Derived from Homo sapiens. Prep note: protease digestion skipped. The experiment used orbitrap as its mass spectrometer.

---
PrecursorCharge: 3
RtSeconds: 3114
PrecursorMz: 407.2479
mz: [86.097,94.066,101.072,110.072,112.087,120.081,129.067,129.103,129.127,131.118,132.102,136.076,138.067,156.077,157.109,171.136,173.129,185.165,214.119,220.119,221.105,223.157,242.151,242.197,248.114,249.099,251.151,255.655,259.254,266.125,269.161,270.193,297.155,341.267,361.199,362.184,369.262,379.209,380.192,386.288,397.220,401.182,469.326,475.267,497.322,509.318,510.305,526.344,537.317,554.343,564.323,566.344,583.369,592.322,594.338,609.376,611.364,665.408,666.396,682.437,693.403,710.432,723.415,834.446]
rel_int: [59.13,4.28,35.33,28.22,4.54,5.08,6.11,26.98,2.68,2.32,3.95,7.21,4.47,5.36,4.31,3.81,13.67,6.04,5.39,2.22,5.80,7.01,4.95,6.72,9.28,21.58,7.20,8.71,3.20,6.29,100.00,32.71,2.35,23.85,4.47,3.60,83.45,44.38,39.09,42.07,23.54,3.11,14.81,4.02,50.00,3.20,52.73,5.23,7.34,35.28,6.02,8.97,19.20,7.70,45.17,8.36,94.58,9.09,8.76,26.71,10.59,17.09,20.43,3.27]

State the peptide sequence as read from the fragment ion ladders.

Taking the precursor at m/z 407.2479 with its charge of 3+, we get a neutral mass of 1218.722 Da.

y ladder, starting at 19.018 for water plus a proton, read from the C-terminus:
y1 132.102: +113.084 = L/I
y2 269.161: +137.059 = H
y3 397.220: +128.059 = Q
y4 510.305: +113.085 = L/I
y5 609.376: +99.071 = V
y6 666.396: +57.020 = G
y7 723.415: +57.019 = G
From the last y ion up to MH+: 496.31 = an unassigned stretch

Take a proton (1.007) as the start and read the b series from the N-terminus:
b2 270.193: +269.186 = a gap that may be L/I + R (this step gives no order)
b3 369.262: +99.069 = V
b4 497.322: +128.060 = Q
b5 554.343: +57.021 = G
b6 611.364: +57.021 = G
b7 710.432: +99.068 = V

Sequence with mass gaps: [gap 269.186]VQGGVLQHL. I and L are not distinguished.

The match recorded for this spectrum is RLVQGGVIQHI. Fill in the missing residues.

The gap of 269.186 is RL, calculated 269.185.
Total: 1218.720 Da calculated, 1218.722 Da from the precursor.

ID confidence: very strong
Matched peaks: 132.102 y(1); 269.161 y(2); 397.220 y(3); 510.305 y(4); 255.655 y(4)++; 609.376 y(5); 666.396 y(6); 723.415 y(7); 270.193 b(2); 369.262 b(3); 497.322 b(4); 554.343 b(5); 611.364 b(6); 710.432 b(7); 251.151 y(2)-H2O; 379.209 y(3)-H2O; 380.192 y(3)-NH3; 834.446 y(8)-NH3; 537.317 b(5)-NH3; 594.338 b(6)-NH3; 693.403 b(7)-NH3; 242.197 a(2); 341.267 a(3); 469.326 a(4); 526.344 a(5); 583.369 a(6); 682.437 a(7); 214.119 GGV internal; 242.151 IQ internal; 266.125 QH internal; 86.097 imm. L/I; 101.072 imm. Q; 110.072 imm. H; 112.087 imm. R-NH3